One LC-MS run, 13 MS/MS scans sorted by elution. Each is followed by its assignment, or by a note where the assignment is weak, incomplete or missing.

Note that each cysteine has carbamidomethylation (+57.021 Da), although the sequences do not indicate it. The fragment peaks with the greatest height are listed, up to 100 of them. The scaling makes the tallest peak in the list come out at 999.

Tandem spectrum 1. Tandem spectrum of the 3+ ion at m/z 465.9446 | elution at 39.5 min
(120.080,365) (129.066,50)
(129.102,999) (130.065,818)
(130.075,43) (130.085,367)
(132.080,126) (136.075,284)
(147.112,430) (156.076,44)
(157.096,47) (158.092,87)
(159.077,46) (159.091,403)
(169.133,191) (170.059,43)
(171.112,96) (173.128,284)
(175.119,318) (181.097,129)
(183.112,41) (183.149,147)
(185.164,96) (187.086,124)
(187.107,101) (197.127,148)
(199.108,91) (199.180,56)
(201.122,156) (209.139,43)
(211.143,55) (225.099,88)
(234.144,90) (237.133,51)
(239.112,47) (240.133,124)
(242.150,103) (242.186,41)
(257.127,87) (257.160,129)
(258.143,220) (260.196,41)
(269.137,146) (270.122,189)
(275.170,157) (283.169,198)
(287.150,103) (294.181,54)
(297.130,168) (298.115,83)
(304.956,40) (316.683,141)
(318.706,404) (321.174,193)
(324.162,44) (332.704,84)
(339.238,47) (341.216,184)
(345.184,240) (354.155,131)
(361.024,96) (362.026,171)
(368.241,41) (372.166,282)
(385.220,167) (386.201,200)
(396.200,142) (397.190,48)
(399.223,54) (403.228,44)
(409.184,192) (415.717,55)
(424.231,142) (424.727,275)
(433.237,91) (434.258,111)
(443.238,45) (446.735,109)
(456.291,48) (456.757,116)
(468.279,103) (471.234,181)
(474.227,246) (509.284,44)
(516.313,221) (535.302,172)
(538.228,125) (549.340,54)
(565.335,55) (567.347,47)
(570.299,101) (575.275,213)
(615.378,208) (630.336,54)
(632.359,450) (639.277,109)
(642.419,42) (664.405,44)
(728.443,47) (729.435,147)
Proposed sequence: VPLKEPVPTISSK at M+1 (confident)
Elemental formula: C64H111N15O19
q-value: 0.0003
Ions assigned: y(1)+ (147.112), y(2)+ (234.144), y(3)+ (321.174), y(4)+ (434.258), y(5)+ (535.302), y(6)+ (632.359), y(6)++ (316.683), b(2)+ (197.127), b(5)+ (567.347), b(6)+ (664.405), b(6)++ (332.704), y(1)-H2O+ (129.102), y(1)-NH3+ (130.085), b(4)-NH3++ (211.143), b(5)-H2O+ (549.340), b(5)-H2O++ (275.170), a(2)+ (169.133)

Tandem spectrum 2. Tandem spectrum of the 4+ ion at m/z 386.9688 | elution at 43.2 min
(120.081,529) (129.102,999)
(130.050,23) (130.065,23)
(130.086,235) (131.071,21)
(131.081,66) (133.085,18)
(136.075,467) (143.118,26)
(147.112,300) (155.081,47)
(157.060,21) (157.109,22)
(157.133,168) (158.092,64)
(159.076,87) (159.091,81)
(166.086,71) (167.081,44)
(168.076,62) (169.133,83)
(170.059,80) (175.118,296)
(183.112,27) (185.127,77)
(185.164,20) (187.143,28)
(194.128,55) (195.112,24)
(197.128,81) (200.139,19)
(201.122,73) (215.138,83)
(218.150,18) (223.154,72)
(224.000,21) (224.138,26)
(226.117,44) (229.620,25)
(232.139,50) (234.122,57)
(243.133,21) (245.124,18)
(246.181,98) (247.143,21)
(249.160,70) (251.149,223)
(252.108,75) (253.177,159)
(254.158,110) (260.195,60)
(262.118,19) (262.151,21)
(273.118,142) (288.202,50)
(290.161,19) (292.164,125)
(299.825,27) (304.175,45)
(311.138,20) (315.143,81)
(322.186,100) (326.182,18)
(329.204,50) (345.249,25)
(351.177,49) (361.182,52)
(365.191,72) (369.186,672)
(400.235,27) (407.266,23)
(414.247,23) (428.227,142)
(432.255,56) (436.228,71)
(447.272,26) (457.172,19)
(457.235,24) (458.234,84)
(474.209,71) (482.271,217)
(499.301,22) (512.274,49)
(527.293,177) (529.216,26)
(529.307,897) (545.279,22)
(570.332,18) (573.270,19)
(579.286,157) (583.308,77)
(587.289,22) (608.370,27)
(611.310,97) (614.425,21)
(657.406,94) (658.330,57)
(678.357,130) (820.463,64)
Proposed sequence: RPDLEIYKPGLSR at M+1 (confident)
Elemental formula: C69H114N20O20
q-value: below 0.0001
Ions assigned: y(1)+ (175.118), y(2)+ (262.151), y(4)+ (432.255), y(5)+ (529.307), y(6)+ (657.406), y(6)++ (329.204), y(7)+ (820.463), b(2)+ (254.158), b(3)+ (369.186), b(4)+ (482.271), b(5)+ (611.310), y(1)-H2O+ (157.109), y(1)-NH3+ (158.092), y(2)-NH3+ (245.124), y(4)-H2O+ (414.247), b(3)-H2O+ (351.177), Y immonium (136.075)

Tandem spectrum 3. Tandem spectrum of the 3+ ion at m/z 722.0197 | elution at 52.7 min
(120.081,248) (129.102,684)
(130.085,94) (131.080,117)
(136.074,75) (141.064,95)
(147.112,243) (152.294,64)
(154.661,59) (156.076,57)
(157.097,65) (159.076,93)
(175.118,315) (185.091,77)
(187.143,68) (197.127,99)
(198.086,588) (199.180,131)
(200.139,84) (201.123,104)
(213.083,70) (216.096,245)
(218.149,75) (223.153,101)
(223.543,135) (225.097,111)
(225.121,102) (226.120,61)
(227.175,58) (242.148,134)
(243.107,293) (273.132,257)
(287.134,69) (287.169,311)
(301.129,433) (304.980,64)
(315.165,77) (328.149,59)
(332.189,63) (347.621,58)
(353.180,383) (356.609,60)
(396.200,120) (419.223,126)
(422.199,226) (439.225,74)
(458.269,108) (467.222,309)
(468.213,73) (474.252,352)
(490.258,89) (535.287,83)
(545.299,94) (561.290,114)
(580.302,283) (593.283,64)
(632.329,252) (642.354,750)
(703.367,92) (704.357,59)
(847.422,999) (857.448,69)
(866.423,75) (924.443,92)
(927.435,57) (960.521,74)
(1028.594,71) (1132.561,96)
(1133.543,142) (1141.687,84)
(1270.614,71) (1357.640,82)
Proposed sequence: ASGVTEFLSHSTSSQPSPVSR at M+3 (probable)
Elemental formula: C91H145N27O34
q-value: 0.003
Ions assigned: y(1)+ (175.118), y(4)+ (458.269), y(5)+ (545.299), y(6)+ (642.354), y(8)+ (857.448), y(11)+ (1132.561), b(2)+ (159.076), b(3)+ (216.096), b(4)+ (315.165), b(2)-H2O+ (141.064), b(3)-H2O+ (198.086), a(2)+ (131.080), a(4)+ (287.169), F immonium (120.081)

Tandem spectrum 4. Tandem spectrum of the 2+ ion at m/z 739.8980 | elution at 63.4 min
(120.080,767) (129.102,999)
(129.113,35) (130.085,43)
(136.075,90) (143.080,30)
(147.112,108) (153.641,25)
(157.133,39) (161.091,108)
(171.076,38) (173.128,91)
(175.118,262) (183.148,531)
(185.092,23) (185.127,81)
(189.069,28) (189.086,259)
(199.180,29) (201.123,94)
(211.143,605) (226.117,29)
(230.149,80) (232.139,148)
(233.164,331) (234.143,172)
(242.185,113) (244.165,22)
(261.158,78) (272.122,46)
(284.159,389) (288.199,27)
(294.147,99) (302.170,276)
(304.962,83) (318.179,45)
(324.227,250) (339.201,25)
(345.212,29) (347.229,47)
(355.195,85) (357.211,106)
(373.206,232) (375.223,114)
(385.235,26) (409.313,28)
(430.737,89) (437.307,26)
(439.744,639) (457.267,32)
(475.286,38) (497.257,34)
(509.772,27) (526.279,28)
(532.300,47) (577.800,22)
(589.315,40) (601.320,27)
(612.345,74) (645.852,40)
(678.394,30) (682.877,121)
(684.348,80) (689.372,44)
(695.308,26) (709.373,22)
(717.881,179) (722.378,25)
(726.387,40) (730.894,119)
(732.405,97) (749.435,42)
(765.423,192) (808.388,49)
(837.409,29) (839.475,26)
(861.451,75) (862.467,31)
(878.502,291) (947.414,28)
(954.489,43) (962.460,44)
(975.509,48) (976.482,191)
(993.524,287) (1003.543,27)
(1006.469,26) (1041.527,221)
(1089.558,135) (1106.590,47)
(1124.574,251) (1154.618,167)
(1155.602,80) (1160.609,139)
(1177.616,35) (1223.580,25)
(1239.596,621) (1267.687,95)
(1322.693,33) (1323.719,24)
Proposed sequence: TSLALDESLFR(me)GR (probable)
Elemental formula: C64H107N19O21
Precursor mass error: -5.0 ppm
Ions assigned: y(1)+ (175.118), y(2)+ (232.139), y(6)+ (749.435), y(6)++ (375.223), y(7)++ (439.744), y(8)++ (497.257), y(9)+ (1106.590), y(10)+ (1177.616), y(10)++ (589.315), y(11)++ (645.852), y(12)++ (689.372), b(2)+ (189.086), b(3)+ (302.170), b(4)+ (373.206), b(6)+ (601.320), y(3)-NH3+ (385.235), y(4)-NH3+ (532.300), y(6)-NH3+ (732.405), y(7)-NH3+ (861.451), y(7)-H2O++ (430.737), y(8)-H2O+ (975.509), y(8)-NH3+ (976.482), y(9)-NH3+ (1089.558), y(10)-NH3+ (1160.609), b(2)-H2O+ (171.076), b(3)-H2O+ (284.159), b(4)-H2O+ (355.195), a(2)+ (161.091), a(4)+ (345.212), prec-H2O++ (730.894), LA-CO internal (157.133), SL-CO internal (173.128), LA internal (185.127), SL internal (201.123), LF-CO internal (233.164), LF internal (261.158), F immonium (120.080), R immonium (129.113)

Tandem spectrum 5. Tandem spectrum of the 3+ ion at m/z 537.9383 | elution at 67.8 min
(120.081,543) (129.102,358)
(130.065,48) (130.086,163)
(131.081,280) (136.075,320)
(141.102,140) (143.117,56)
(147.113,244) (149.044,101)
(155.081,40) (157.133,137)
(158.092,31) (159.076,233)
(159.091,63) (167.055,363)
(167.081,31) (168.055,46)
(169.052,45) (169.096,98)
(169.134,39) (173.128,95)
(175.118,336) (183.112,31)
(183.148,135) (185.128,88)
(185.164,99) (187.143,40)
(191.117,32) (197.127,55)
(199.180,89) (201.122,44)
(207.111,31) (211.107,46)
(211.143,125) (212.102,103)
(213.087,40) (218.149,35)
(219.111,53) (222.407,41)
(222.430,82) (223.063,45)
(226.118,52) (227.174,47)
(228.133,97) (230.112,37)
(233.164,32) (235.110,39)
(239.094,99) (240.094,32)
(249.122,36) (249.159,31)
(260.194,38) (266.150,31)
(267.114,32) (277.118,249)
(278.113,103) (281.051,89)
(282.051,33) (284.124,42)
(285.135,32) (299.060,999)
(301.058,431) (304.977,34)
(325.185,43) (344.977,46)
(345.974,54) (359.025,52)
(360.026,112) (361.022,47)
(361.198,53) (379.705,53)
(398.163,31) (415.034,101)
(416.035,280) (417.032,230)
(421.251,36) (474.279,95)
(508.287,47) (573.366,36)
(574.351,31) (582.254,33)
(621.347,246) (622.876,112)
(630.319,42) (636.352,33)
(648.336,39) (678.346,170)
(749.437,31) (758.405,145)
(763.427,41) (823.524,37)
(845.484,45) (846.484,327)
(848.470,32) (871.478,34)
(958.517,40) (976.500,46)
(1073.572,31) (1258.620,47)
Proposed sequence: SAPPADNSLHFLWR at M+1 (confident)
Elemental formula: C74H107N21O20
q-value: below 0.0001
Ions assigned: y(1)+ (175.118), y(2)+ (361.198), y(3)+ (474.279), y(4)+ (621.347), y(5)+ (758.405), y(5)++ (379.705), y(6)+ (871.478), y(7)+ (958.517), y(10)+ (1258.620), y(11)++ (678.346), b(2)+ (159.076), y(1)-NH3+ (158.092), a(2)+ (131.081), a(3)+ (228.133), APP internal (266.150), PAD internal (284.124), PADN internal (398.163), F immonium (120.081), W immonium (159.091)

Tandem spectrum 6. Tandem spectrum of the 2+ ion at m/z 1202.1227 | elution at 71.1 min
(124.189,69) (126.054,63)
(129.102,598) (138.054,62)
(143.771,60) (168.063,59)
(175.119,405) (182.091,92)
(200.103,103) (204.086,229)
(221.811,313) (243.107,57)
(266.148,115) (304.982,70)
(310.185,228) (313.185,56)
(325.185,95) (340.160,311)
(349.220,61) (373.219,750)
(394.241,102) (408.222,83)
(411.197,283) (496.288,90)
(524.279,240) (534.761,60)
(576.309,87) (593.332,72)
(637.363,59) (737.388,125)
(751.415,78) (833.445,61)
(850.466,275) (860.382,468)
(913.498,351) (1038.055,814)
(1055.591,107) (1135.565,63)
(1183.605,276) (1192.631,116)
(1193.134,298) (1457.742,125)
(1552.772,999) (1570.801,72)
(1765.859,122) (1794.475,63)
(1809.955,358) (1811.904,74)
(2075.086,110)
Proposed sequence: IPNQALGGVPGSQPLLPSGMDPTR at M+1 (probable)
Elemental formula: C104H172N30O33S
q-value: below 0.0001
Ions assigned: y(1)+ (175.119), y(3)+ (373.219), y(8)+ (860.382), y(11)+ (1183.605), y(15)+ (1552.772), y(18)+ (1765.859), b(3)+ (325.185), b(5)+ (524.279), b(6)+ (637.363), b(8)+ (751.415), b(9)+ (850.466), b(9)-NH3+ (833.445), a(5)+ (496.288), prec-H2O++ (1192.631), prec-NH3++ (1193.134), QA internal (200.103), NQ internal (243.107), QAL internal (313.185), PNQ internal (340.160), PNQA internal (411.197)

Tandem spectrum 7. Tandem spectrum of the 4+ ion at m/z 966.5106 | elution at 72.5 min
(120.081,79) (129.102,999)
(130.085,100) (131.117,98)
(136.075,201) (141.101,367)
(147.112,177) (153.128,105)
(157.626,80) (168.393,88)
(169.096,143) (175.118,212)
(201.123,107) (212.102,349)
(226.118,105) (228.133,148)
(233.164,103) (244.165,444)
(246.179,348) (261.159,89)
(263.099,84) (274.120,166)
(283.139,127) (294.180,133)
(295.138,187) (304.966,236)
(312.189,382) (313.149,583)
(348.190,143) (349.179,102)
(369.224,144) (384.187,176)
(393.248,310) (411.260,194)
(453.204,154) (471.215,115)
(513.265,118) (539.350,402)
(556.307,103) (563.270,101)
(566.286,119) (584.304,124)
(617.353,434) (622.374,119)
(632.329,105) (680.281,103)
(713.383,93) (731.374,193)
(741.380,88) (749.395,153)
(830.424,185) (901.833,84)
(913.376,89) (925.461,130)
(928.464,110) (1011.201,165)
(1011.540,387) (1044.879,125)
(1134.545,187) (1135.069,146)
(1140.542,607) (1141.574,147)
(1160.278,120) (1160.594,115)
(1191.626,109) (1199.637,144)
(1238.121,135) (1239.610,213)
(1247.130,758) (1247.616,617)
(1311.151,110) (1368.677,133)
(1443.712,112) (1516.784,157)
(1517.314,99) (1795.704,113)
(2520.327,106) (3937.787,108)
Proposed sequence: APNTSLFVPLTVKPQGPSADGDVGAELTRPLDKNEVK at M+2 (likely); or APNTSLFVPLTVKPQGPSADGDVGAELTRPLDKN(deam)EVK at M+1 (unlikely)
Either deamidation, or the instrument picked a heavier isotope.
Ions assigned, assuming the first: y(1)+ (147.112), y(2)+ (246.179), y(5)+ (617.353), y(24)++ (1247.130), y(29)+++ (1011.201), b(2)+ (169.096), b(3)+ (283.139), b(4)+ (384.187), b(5)+ (471.215), b(6)+ (584.304), b(7)+ (731.374), b(8)+ (830.424), y(1)-H2O+ (129.102), y(1)-NH3+ (130.085), y(24)-H2O++ (1238.121), b(5)-H2O+ (453.204), b(6)-H2O+ (566.286), a(2)+ (141.101), a(6)+ (556.307), VGA internal (228.133), PLT-H2O internal (294.180), PNT-H2O internal (295.138), PLT internal (312.189), PNT internal (313.149), SLF internal (348.190), VPLT internal (411.260), PNTSL internal (513.265), PLTVK internal (539.350), F immonium (120.081), y(29)+++ M+1 (1011.540)

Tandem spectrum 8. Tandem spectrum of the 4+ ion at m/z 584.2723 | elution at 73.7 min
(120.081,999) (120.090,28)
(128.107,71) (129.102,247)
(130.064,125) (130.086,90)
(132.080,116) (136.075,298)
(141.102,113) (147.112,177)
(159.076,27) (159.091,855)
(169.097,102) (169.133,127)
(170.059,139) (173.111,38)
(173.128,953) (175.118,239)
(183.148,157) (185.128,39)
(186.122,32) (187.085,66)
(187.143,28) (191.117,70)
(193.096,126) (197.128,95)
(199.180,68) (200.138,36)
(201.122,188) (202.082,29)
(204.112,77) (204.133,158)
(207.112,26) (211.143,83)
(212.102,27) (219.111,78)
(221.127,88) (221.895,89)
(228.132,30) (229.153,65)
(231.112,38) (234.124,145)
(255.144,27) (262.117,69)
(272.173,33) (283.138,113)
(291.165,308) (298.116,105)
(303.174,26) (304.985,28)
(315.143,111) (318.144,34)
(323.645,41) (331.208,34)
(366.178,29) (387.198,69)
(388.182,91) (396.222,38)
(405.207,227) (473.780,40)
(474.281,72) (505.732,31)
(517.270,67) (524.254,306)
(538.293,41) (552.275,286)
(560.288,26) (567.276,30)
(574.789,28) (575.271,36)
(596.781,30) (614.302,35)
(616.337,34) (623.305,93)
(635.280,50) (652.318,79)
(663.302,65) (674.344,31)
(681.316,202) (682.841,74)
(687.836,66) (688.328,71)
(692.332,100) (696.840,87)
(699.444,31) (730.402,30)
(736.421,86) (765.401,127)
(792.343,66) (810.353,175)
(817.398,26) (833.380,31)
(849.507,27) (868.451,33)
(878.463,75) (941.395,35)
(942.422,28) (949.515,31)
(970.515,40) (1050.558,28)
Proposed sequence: SLWQNIAHHGTFMEEFNSGK at M+1 (confident)
Elemental formula: C104H149N29O31S
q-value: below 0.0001
Ions assigned: y(1)+ (147.112), y(2)+ (204.133), y(3)+ (291.165), y(4)+ (405.207), y(5)+ (552.275), y(6)+ (681.316), y(7)+ (810.353), y(8)+ (941.395), b(2)+ (201.122), b(3)+ (387.198), b(11)++ (623.305), b(12)++ (696.840), y(1)-H2O+ (129.102), y(1)-NH3+ (130.086), y(2)-H2O+ (186.122), y(4)-NH3+ (388.182), y(6)-H2O+ (663.302), y(7)-H2O+ (792.343), b(11)-H2O++ (614.302), b(12)-H2O++ (687.836), b(12)-NH3++ (688.328), a(2)+ (173.128), GT internal (159.076), IA internal (185.128), NI-CO internal (200.138), NS internal (202.082), NI internal (228.132), FN-CO internal (234.124), FN internal (262.117), WQ internal (315.143), F immonium (120.081), W immonium (159.091)

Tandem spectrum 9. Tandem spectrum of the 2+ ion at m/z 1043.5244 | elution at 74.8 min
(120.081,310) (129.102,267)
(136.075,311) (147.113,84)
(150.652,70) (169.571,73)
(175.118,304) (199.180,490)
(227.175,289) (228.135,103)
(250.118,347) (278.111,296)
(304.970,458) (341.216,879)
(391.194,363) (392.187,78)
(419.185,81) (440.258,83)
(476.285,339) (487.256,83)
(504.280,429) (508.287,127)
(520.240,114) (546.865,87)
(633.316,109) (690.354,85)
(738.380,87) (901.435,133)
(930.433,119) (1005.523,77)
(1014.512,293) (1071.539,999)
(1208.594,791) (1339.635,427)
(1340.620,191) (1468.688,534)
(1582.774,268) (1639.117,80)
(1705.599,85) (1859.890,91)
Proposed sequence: LINYIEMHGLYTEGIYR at M+1 (confident)
Elemental formula: C96H145N23O27S
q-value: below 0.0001
Ions assigned: y(1)+ (175.118), y(4)+ (508.287), y(6)+ (738.380), y(7)+ (901.435), y(10)+ (1208.594), y(11)+ (1339.635), y(12)+ (1468.688), b(2)+ (227.175), b(3)+ (341.216), b(4)+ (504.280), b(8)+ (1014.512), b(9)+ (1071.539), b(4)-NH3+ (487.256), a(2)+ (199.180), a(4)+ (476.285), IN internal (228.135), NY-CO internal (250.118), NY internal (278.111), INY internal (391.194), NYIE internal (520.240), Y immonium (136.075)

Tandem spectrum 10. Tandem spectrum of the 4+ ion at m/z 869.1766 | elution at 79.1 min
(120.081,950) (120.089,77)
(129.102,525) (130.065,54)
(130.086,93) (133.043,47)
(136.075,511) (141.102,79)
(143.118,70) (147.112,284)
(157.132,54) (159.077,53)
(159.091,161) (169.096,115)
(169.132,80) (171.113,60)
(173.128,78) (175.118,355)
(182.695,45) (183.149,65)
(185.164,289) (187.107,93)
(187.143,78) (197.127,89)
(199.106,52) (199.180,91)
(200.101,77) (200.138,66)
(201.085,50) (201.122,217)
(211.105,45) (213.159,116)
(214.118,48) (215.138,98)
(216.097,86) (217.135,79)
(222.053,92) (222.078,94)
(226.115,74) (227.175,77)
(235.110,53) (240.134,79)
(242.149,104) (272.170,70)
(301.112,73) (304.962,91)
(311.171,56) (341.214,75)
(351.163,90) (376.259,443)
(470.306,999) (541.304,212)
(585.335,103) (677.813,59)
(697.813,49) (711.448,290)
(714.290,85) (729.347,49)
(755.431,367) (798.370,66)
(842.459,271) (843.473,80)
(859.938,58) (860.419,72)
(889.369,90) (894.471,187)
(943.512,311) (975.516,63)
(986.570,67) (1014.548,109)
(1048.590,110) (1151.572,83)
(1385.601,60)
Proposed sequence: VLQGDESIVNCLQPHPSYCFLATSGIDPVVR at M+2 (probable)
Elemental formula: C152H239N41O48S2
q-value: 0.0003
Ions assigned: y(1)+ (175.118), y(4)+ (470.306), y(5)+ (585.335), y(7)+ (755.431), y(8)+ (842.459), y(9)+ (943.512), y(10)+ (1014.548), b(2)+ (213.159), b(3)+ (341.214), b(7)+ (729.347), a(2)+ (185.164), GI-CO internal (143.118), PV-CO internal (169.132), GI internal (171.113), SI-CO internal (173.128), PV internal (197.127), SI internal (201.122), VN internal (214.118), QP internal (226.115), LQ internal (242.149), QGD internal (301.112), F immonium (120.081), C(cam) immonium (133.043), Y immonium (136.075)

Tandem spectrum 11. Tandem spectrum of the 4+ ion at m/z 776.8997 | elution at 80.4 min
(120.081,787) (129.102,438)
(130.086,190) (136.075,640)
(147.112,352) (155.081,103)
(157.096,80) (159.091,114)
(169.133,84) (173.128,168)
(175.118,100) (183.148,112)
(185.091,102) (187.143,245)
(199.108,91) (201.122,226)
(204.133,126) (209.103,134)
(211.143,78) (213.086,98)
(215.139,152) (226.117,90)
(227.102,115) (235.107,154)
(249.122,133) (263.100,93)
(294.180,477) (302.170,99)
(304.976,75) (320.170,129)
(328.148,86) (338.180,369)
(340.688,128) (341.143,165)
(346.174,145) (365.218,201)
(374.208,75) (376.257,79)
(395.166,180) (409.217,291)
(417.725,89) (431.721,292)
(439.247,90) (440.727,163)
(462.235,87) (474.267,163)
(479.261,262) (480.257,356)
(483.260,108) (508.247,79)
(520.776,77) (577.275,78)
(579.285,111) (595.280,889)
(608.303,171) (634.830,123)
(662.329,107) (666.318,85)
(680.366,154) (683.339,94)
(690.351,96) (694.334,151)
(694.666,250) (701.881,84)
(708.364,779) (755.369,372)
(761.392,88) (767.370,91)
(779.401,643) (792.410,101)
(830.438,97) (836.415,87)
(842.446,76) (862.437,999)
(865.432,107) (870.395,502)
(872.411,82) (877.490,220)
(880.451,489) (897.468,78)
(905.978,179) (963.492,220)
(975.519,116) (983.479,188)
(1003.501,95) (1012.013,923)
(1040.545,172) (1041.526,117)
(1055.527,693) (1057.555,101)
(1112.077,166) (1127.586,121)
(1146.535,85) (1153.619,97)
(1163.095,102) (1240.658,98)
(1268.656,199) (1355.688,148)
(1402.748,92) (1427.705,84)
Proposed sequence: SLHAADIATISPDQVRPIAYIDFENAFK at M+2 (confident)
Elemental formula: C141H216N36O43
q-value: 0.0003
Ions assigned: y(1)+ (147.112), y(2)+ (294.180), y(3)+ (365.218), y(4)+ (479.261), y(5)+ (608.303), y(6)+ (755.369), y(7)+ (870.395), y(8)+ (983.479), y(9)+ (1146.535), y(12)+ (1427.705), y(13)++ (792.410), y(15)++ (905.978), y(16)++ (963.492), y(17)++ (1012.013), y(18)++ (1055.527), y(19)++ (1112.077), b(2)+ (201.122), b(3)+ (338.180), b(4)+ (409.217), b(5)+ (480.257), b(6)+ (595.280), b(7)+ (708.364), b(8)+ (779.401), b(9)+ (880.451), b(9)++ (440.727), y(1)-H2O+ (129.102), y(1)-NH3+ (130.086), y(4)-NH3+ (462.235), y(15)-NH3++ (897.468), y(17)-NH3++ (1003.501), b(3)-H2O+ (320.170), b(6)-H2O+ (577.275), b(7)-H2O+ (690.351), b(8)-H2O+ (761.392), b(9)-H2O+ (862.437), b(9)-H2O++ (431.721), b(10)-H2O+ (975.519), a(2)+ (173.128), a(7)+ (680.366), SP-CO internal (157.096), PI-CO internal (183.148), SP internal (185.091), TI-CO internal (187.143), HA internal (209.103), PI internal (211.143), PD internal (213.086), TI internal (215.139), AY internal (235.107), DF internal (263.100), TIS internal (302.170), PDQ internal (341.143), HAAD internal (395.166), F immonium (120.081), Y immonium (136.075)

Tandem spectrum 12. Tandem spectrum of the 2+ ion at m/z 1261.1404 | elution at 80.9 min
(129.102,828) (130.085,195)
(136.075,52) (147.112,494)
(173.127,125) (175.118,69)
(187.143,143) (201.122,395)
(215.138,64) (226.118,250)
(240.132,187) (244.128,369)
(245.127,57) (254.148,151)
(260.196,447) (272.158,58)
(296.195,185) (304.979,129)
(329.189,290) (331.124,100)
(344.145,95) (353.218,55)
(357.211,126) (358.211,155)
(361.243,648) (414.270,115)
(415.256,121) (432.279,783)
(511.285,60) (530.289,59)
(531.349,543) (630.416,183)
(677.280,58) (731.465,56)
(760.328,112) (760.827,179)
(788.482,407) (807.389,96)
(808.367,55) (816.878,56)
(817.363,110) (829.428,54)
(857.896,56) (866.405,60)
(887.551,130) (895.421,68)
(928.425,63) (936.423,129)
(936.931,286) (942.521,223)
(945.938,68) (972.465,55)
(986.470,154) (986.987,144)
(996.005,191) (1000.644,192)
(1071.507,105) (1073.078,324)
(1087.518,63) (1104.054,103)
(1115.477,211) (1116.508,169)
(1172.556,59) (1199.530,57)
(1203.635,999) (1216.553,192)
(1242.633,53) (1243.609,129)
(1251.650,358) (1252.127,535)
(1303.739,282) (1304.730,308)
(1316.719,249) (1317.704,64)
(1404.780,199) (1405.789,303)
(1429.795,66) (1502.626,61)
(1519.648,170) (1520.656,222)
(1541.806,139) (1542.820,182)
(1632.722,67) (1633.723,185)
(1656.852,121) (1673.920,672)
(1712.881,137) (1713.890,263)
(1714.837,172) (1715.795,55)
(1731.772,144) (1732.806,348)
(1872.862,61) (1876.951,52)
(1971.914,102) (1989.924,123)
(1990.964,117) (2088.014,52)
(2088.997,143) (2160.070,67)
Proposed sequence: LSITDNYGNHTGMDLVGTVVATIK at M+2 (likely); or LSITDNYGN(deam)HTGMDLVGTVVATIK at M+1 (unlikely)
Either deamidation, or the instrument picked a heavier isotope.
Ions assigned, assuming the first: y(1)+ (147.112), y(2)+ (260.196), y(3)+ (361.243), y(4)+ (432.279), y(5)+ (531.349), y(6)+ (630.416), y(7)+ (731.465), y(8)+ (788.482), y(9)+ (887.551), y(10)+ (1000.644), y(13)+ (1303.739), y(14)+ (1404.780), y(15)+ (1541.806), y(17)+ (1712.881), b(2)+ (201.122), b(4)+ (415.256), b(5)+ (530.289), b(7)+ (807.389), b(11)+ (1216.553), b(14)+ (1519.648), b(14)++ (760.328), b(15)+ (1632.722), b(15)++ (816.878), b(16)+ (1731.772), b(16)++ (866.405), b(20)+ (2088.014), y(1)-H2O+ (129.102), y(1)-NH3+ (130.085), y(4)-H2O+ (414.270), y(19)-NH3++ (986.987), b(3)-H2O+ (296.195), b(11)-NH3+ (1199.530), b(14)-NH3+ (1502.626), b(15)-NH3++ (808.367), b(16)-NH3++ (857.896), b(18)-NH3+ (1872.862), b(18)-H2O++ (936.423), b(18)-NH3++ (936.931), b(19)-NH3+ (1971.914), b(19)-NH3++ (986.470), b(21)-NH3++ (1071.507), a(2)+ (173.127), prec-NH3++ (1251.650), IT-CO internal (187.143), IT internal (215.138), VAT-H2O internal (254.148), VAT internal (272.158), TDN internal (331.124), VGTV internal (357.211), Y immonium (136.075), b(14)++ M+1 (760.827), y(14)+ M+1 (1405.789), b(14)+ M+1 (1520.656), y(15)+ M+1 (1542.820), b(15)+ M+1 (1633.723), y(17)+ M+1 (1713.890)

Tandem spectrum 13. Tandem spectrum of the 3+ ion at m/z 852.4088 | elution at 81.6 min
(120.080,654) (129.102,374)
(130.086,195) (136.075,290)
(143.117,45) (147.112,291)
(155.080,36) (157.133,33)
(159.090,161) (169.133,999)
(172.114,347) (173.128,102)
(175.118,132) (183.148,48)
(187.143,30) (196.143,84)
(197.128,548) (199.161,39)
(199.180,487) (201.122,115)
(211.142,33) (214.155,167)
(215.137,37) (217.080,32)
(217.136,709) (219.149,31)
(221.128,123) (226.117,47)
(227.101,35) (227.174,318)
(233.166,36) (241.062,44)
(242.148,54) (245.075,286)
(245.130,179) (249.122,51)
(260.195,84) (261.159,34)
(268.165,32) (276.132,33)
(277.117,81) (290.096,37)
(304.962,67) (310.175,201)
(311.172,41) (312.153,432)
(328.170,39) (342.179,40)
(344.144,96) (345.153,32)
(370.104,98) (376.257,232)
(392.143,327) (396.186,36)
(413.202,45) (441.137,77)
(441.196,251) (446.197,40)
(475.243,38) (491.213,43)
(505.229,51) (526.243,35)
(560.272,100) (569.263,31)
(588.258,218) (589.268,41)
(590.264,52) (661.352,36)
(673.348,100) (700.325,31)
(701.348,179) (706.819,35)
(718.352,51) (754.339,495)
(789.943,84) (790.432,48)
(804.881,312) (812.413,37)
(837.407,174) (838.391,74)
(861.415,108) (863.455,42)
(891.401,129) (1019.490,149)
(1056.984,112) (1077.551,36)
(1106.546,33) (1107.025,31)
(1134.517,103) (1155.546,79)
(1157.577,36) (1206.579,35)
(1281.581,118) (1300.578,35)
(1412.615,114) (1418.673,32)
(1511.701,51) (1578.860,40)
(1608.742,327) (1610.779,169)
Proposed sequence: MLPVDEFLPVMFDKHPMSEYK at M+2 (confident)
Elemental formula: C118H177N25O32S3
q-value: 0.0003
Ions assigned: y(1)+ (147.112), y(2)+ (310.175), y(4)+ (526.243), y(6)+ (754.339), y(7)+ (891.401), y(7)++ (446.197), y(8)+ (1019.490), y(9)+ (1134.517), y(10)+ (1281.581), y(11)+ (1412.615), y(11)++ (706.819), y(12)+ (1511.701), y(13)+ (1608.742), y(13)++ (804.881), y(14)++ (861.415), y(17)++ (1056.984), b(2)+ (245.130), b(3)+ (342.179), y(1)-H2O+ (129.102), y(1)-NH3+ (130.086), a(2)+ (217.136), PVD internal (312.153), VDE internal (344.144), DEF internal (392.143), PVDE internal (441.196), VDEF internal (491.213), DEFL internal (505.229), PVDEF internal (588.258), PVMFD internal (590.264), PVDEFL internal (701.348), PVMFDK internal (718.352), F immonium (120.080), Y immonium (136.075)

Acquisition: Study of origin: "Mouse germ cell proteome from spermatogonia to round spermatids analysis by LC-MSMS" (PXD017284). Derived from Mus musculus. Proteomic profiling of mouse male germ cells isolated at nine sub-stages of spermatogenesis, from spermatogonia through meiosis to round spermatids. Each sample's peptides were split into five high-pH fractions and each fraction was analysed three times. Proteins were proteolysed with trypsin. Instrument: Q Exactive HF; fragmentation: HCD.